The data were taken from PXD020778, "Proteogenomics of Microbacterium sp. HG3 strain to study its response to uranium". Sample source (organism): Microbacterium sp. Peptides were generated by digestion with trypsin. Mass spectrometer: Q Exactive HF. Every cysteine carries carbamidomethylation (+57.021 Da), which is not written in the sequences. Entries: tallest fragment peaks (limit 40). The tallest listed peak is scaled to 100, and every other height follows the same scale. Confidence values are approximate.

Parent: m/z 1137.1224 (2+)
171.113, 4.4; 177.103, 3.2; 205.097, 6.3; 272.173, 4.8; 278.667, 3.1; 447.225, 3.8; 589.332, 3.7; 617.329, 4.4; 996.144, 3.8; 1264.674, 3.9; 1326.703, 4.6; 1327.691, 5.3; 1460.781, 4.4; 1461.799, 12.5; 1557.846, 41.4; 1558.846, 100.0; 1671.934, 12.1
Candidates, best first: {"AVVGFELPPVGEYAAGLAFLPR": "60%"}
Marked peaks:
  1557.846 y15
  272.173 y2
  171.113 b2
  1460.781 y14
  1264.674 y12
  447.225 internal-GFEL